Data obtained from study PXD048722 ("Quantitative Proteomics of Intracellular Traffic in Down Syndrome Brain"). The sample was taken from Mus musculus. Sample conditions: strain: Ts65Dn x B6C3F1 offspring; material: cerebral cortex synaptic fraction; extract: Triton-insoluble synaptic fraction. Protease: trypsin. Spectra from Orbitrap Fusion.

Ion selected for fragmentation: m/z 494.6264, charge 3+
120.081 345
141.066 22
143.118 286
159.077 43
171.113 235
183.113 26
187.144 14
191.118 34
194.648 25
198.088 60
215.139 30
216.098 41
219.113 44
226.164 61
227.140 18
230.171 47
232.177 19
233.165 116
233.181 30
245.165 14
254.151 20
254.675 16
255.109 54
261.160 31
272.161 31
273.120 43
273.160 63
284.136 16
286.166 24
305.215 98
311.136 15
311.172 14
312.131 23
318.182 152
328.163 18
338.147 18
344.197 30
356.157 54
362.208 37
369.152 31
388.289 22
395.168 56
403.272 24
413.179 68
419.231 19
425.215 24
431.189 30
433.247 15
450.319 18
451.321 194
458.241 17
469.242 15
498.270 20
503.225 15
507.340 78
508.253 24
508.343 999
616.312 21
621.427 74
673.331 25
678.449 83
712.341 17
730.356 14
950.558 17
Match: VAFITGGGTGLGK(tmtpro), probability 99%
Modifications: a TMTpro tag on K13
Calculated mass: 1480.8574 Da
Precursor mass error: -0.0 ppm
Bond coverage: 7 of 12
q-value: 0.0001
Source protein: 2,4-dienoyl-CoA reductase [(3E)-enoyl-CoA-producing], mitochondrial (Decr1, Q9CQ62)
Residues: 61-73
Taxon: Mus musculus
Neutral mass: 1480.857 Da
Interpreted peaks:
m/z 508.343: y2
m/z 120.081: immonium F
m/z 143.118: a2
m/z 171.113: b2
m/z 451.321: y1
m/z 318.182: b3
m/z 233.165: internal FI-CO
m/z 305.215: intact tag
m/z 678.449: y4
m/z 621.427: y3
m/z 226.164: y1(2+)
m/z 198.088: internal TGG-H2O
m/z 219.113: internal AF
m/z 159.077: internal TG
m/z 273.120: internal TGGG
m/z 216.098: internal TGG
m/z 362.208: internal FIT
m/z 191.118: internal AF-CO
m/z 272.161: internal ITG
m/z 261.160: internal FI
m/z 344.197: internal FIT-H2O
m/z 215.139: internal IT
m/z 141.066: internal TG-H2O
m/z 254.151: internal ITG-H2O
m/z 419.231: internal FITG
m/z 950.558: y8
m/z 254.675: y2(2+)
m/z 433.247: internal AFIT
m/z 187.144: internal IT-CO